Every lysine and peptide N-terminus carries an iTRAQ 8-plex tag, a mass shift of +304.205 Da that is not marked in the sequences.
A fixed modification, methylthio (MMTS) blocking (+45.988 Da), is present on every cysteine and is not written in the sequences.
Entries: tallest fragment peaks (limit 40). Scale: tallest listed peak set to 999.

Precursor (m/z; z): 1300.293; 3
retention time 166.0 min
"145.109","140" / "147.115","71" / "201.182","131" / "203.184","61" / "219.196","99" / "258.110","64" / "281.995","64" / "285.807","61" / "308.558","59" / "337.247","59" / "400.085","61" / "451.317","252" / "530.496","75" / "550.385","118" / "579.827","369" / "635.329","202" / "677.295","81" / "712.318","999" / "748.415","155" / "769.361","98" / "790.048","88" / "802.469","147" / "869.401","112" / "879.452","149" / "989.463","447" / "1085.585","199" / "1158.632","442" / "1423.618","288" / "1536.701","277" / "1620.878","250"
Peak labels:
- 451.317: y(1) +K
- 550.385: y(2) +V
- 802.469: y(4) +HD
- 1158.632: y(8)
- 579.827: y(8)++
- 869.401: y(13)++
- 635.329: b(3) +TND
- 748.415: b(4) +L
- 879.452: b(5) +M
- 1423.618: b(10)
- 1536.701: b(11) +L
Putative IDs:
- TNDLMDDENALLEQALAMSMDDPATSHDVK	90%
Molecular formula: C148[13C]14H264N42[15N]2O60S3; Intensity explained: 45%; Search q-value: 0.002; Precursor neutral mass: 3897.857 Da

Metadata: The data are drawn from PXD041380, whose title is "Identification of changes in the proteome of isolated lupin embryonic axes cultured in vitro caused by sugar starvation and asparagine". Species in the dataset: Lupinus albus and Lupinus mutabilis. The sample: material: embryonic axes; time: 96 h in vitro culture; medium: Heller medium. Digestion of the proteins employed trypsin. The spectra were recorded on Q Exactive.